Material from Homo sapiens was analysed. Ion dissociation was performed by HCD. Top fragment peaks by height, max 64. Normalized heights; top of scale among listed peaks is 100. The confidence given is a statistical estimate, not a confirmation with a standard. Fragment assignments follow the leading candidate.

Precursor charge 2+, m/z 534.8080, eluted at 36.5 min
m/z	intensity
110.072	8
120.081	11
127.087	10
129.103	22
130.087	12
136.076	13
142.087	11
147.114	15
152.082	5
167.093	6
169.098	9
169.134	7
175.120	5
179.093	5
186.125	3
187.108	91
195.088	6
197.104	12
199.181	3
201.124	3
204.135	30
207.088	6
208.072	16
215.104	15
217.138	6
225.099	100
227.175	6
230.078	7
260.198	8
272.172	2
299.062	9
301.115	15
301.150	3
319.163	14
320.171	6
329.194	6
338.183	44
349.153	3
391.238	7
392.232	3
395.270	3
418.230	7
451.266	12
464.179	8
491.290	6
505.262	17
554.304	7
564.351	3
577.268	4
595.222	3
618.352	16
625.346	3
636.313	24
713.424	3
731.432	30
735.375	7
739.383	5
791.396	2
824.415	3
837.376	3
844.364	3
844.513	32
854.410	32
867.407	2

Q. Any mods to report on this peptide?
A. No, there is none to report.

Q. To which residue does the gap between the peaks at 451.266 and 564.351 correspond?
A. The residue mass of leucine or isoleucine (L/I) is 113.084, which matches the gap of 113.085.

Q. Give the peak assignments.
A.
mz,ion
225.10,b2
187.11,y2-17
338.18,b3
844.51,y8
731.43,y7
204.14,y2
129.10,y1-18
505.26,y5
618.35,y6
147.11,y1
215.10,internal VD
319.16,y3
130.09,y1-17
451.27,b4
197.10,a2
110.07,imm. H
418.23,y4
227.18,internal IL
320.17,b3-18
491.29,y9^2+
207.09,b2-18
186.13,y2-18
564.35,b5
713.42,y7-18
201.12,internal IS
199.18,internal IL-28
301.15,y3-18

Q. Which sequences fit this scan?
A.
  SHILISVDGK [near certain]

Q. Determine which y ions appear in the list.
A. y1, y2, y3, y4, y5, y6, y7, y8 and y9.

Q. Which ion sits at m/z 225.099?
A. The peak at m/z 225.099 is b2: the first 2 residues (SH), charge 1+.

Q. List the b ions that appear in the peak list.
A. b2, b3, b4 and b5.

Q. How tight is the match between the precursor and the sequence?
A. The calculated value is m/z 534.8060, and the resulting error is +3.7 ppm.